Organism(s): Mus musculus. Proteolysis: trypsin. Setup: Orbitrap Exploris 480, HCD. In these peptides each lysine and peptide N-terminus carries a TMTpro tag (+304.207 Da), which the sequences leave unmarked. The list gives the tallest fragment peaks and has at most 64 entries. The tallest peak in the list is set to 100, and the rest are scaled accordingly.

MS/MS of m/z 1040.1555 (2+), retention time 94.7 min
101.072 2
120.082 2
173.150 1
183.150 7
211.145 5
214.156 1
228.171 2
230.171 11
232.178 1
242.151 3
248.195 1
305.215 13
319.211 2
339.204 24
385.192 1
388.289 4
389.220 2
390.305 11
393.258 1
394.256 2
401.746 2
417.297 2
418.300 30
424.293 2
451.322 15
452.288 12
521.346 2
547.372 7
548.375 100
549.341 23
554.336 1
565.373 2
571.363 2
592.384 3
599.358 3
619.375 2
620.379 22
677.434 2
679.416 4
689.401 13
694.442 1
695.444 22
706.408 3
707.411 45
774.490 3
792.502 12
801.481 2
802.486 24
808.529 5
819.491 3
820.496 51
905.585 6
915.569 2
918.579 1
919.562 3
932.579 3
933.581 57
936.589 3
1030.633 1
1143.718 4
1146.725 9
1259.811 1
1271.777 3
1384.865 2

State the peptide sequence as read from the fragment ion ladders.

From precursor m/z 1040.1555 and charge 2+, the neutral mass comes to 2078.296 Da.

Start at 19.018 (water plus a proton) and follow the y series from the C-terminus:
y1 451.322: +432.304 = K(+304.21)
y2 548.375: +97.053 = P
y3 695.444: +147.069 = F
y4 808.529: +113.085 = L/I
y5 936.589: +128.060 = Q
y7 1146.725: +210.136 = a gap that could be L/I + P
y8 1259.811: +113.086 = L/I
Between the last y ion and the whole peptide (MH+): 819.49 = a gap, not read here

b series, read from the N-terminus, starting from a proton (1.007):
b1 418.300: +417.293 = L/I with the terminal +304.21
b2 549.341: +131.041 = M
b3 620.379: +71.038 = A
b4 707.411: +87.032 = S
b5 820.496: +113.085 = L/I
b6 933.581: +113.085 = L/I
b7 1030.633: +97.052 = P
b8 1143.718: +113.085 = L/I
b9 1271.777: +128.059 = Q
b10 1384.865: +113.088 = L/I
Last b ion to whole peptide (MH+, less water): 676.43 = a gap, not read here

The matching sequence is LMASLLPIQLFPK, which has a calculated mass of 2078.282 Da. Caveat: nothing in these steps tells L from I.

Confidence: 0.99
Assignments: 101.072 -> imm(Q), 120.082 -> imm(F), 183.150 -> int(LP-CO), 211.145 -> int(LP), 214.156 -> int(IQ-CO), 242.151 -> int(IQ), 305.215 -> intact tag, 339.204 -> int(PIQ), 389.220 -> int(QLF), 390.305 -> a_1, 418.300 -> b_1, 451.322 -> y_1, 452.288 -> int(LPIQ), 521.346 -> a_2, 548.375 -> y_2, 549.341 -> b_2, 592.384 -> a_3, 599.358 -> int(PIQLF), 620.379 -> b_3, 677.434 -> y_3-H2O, 679.416 -> a_4, 689.401 -> b_4-H2O, 695.444 -> y_3, 707.411 -> b_4, 792.502 -> a_5, 802.486 -> b_5-H2O, 808.529 -> y_4, 820.496 -> b_5, 905.585 -> a_6, 915.569 -> b_6-H2O, 919.562 -> y_5-NH3, 933.581 -> b_6, 936.589 -> y_5, 1030.633 -> b_7, 1143.718 -> b_8, 1146.725 -> y_7, 1259.811 -> y_8, 1271.777 -> b_9, 1384.865 -> b_10